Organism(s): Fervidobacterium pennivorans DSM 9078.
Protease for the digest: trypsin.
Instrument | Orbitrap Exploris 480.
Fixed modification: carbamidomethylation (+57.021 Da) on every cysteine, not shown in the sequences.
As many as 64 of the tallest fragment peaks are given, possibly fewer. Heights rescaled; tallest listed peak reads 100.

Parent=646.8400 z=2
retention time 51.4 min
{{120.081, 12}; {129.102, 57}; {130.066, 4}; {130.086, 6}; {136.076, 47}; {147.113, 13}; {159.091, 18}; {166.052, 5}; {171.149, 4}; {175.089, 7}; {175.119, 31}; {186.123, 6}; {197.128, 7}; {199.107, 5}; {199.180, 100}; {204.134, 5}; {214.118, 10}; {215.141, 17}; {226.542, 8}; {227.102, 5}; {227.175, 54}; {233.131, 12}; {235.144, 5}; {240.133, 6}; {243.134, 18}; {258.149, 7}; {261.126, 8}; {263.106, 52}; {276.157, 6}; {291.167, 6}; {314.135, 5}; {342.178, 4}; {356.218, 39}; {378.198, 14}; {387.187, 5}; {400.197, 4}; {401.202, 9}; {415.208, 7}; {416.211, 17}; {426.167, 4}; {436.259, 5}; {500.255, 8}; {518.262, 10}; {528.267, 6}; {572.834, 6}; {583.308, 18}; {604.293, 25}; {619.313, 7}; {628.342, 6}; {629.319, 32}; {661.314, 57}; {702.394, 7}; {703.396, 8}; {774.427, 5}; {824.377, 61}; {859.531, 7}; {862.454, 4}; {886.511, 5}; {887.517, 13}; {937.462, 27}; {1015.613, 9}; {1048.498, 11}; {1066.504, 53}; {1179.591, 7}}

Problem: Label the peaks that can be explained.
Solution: y1 +K (147.11); y2 +G (204.13); y3 +S (291.17); y4 +S (378.20); y6 +PE (604.29); y7 +G (661.31); y8 +Y (824.38); y9 +I (937.46); y10 +E (1066.50); y11 +I (1179.59); b2 +II (227.18); b3 +E (356.22); y1-H2O (129.10); y1-NH3 (130.09); y2-H2O (186.12); y10-H2O (1048.50); a2 (199.18); internal PE-CO (199.11); internal IE-CO (215.14); internal PE (227.10); internal IE (243.13); internal PES (314.14); Y immonium (136.08)

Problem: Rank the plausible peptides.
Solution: IIEIYGPESSGK (prob. 99%)

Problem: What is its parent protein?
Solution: Protein RecA (recA, H9UDW4), residues 62 to 73.

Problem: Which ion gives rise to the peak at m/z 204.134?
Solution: Assignment for m/z 204.134: y2, i.e. the last 2 residues (GK), charge 1+.

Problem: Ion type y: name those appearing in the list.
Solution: y1, y2, y3, y4, y6, y7, y8, y9, y10 and y11.

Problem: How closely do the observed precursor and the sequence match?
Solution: Calculation gives m/z 646.8403, hence an error of -0.4 ppm.